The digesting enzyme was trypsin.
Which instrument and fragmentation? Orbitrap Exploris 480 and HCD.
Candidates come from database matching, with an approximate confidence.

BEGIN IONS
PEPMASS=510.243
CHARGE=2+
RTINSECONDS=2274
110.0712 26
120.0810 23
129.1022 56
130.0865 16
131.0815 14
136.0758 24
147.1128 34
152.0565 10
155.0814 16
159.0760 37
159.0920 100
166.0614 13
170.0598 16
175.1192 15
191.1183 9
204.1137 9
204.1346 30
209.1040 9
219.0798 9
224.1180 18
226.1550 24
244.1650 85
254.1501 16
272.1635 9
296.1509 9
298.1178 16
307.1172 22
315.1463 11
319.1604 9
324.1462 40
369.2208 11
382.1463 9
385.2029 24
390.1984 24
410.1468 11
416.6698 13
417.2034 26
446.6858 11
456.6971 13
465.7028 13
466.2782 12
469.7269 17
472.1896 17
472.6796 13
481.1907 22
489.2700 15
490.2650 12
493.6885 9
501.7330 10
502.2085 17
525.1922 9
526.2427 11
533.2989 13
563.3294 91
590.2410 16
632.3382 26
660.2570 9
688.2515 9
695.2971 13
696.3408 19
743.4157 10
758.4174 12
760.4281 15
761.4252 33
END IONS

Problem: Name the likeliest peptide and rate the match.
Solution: WHAM[Oxidation]YAPK
P(correct): 0.98

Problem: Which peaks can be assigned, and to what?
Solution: 147.11 (y1) | 244.17 (y2) | 696.34 (y6) | 417.20 (y7++) | 324.15 (b2) | 129.10 (y1-H2O) | 130.09 (y1-NH3) | 226.16 (y2-H2O) | 632.34 (y6-CH4SO) | 385.20 (y7-CH4SO++) | 296.15 (a2) | 501.73 (precursor-NH3++) | 382.15 (internal AM[Oxidation]Y) | 110.07 (immonium H) | 136.08 (immonium Y) | 159.09 (immonium W)